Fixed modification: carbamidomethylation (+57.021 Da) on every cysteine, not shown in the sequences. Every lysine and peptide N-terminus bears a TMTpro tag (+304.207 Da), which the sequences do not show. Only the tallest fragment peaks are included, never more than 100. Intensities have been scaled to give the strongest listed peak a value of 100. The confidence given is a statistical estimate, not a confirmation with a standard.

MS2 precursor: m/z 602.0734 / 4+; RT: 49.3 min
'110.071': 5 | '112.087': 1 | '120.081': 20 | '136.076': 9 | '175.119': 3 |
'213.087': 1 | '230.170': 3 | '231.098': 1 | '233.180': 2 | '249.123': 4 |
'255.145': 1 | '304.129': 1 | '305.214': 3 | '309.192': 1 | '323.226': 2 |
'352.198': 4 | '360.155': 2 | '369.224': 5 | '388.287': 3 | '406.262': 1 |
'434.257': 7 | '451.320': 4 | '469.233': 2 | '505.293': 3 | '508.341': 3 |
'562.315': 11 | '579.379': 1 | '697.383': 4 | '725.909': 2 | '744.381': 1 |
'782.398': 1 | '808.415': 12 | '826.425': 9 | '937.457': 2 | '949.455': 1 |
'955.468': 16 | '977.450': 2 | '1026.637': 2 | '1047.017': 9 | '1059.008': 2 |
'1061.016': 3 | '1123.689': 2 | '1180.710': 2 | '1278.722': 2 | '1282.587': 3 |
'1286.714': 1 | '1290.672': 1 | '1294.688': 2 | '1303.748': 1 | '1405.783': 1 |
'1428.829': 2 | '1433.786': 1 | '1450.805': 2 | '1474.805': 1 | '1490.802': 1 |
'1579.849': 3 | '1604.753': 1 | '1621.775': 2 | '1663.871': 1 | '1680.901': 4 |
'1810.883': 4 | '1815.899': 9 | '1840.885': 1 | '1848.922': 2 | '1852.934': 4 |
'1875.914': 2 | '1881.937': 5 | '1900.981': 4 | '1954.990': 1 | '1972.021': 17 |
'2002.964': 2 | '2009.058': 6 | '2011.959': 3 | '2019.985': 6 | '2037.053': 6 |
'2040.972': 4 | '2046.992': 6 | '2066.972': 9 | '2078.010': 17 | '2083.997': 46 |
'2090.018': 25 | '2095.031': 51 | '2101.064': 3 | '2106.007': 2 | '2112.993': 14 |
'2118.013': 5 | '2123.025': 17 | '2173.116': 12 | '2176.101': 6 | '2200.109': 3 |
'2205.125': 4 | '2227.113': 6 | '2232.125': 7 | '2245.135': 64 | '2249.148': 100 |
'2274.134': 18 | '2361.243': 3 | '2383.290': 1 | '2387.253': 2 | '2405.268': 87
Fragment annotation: no ion series assigned
Proposed peptides: unknown
Measured neutral mass: 2404.264 Da

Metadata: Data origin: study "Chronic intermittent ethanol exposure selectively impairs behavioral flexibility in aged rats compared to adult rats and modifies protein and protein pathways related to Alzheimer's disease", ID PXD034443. Material from Rattus norvegicus was analysed. Sample details: material: hippocampus; time: young adult (8 weeks old at start); tmt mix: ethanol gavage and water gavage rats; fraction: 24. The peptides come from proteins digested with trypsin. Analysis was carried out on Q Exactive HF.